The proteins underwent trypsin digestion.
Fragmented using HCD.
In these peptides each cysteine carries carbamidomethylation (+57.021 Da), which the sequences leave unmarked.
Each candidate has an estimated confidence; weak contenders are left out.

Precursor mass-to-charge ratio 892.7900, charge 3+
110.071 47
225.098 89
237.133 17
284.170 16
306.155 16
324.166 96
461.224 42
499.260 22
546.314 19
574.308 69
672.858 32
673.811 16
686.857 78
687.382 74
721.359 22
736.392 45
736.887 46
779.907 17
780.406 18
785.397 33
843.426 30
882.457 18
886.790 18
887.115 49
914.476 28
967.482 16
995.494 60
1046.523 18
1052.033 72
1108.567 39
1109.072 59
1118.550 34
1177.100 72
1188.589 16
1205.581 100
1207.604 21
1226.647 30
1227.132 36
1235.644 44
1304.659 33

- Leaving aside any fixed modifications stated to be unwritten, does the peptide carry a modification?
  Modifications to report: none.

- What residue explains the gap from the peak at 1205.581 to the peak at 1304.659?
  The interval measures 99.078 and matches valine (V), residue mass 99.068.

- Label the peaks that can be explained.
  imm(H) (110.07), b2 (225.10), internal HV (237.13), y2 (284.17), b3-H2O (306.16), b3 (324.17), b4 (461.22), y5 (499.26), a5 (546.31), b5 (574.31), b13++ (686.86), b6 (687.38), y15++ (721.36), b14++ (736.39), b14++ M+1 (736.89), b15++ (779.91), b15++ M+1 (780.41), y17++ (785.40), y9 (843.43), parent-H2O+++ (886.79), parent-NH3+++ (887.12), y10 (914.48), y21++ (995.49), y22++ (1052.03), y23++ (1108.57), b23-H2O++ (1109.07), y12 (1118.55), y24++ (1177.10), y13 (1205.58), y25++ (1226.65), b12 (1235.64), y14 (1304.66)

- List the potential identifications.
  SHVHLIGYSLGAHVSGFAGSSIGGTHK (0.99)